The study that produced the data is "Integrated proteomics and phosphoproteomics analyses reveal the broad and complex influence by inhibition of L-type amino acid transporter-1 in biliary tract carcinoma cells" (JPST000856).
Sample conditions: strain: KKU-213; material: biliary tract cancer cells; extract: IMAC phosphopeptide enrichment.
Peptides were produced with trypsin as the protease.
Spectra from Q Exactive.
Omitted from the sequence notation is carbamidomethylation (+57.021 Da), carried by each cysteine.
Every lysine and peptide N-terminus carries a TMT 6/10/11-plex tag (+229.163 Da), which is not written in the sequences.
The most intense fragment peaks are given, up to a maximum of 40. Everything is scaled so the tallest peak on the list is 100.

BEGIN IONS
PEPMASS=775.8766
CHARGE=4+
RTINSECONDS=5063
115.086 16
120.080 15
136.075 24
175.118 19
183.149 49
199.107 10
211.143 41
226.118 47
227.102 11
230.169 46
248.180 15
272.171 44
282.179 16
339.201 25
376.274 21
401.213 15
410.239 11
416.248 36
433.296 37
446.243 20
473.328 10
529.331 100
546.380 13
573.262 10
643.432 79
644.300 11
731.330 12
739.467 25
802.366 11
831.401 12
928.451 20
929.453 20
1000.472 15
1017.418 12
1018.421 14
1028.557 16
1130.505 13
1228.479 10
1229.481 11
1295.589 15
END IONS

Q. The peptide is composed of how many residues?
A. Residues: 27.

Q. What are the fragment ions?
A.
175.118	y1
272.171	y2
401.213	y3
573.262	y5
644.300	y6
731.330	y7
802.366	y8
1000.472	y10
416.248	b1
529.331	b2
739.467	b4
1028.557	b7
1295.589	y13-H3PO4
282.179	internal APL
410.239	internal QAPL
230.169	intact tag

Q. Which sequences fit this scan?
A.
* WIPLSSDAQAPLAQPES[Phospho]PTASAGDEPR	0.98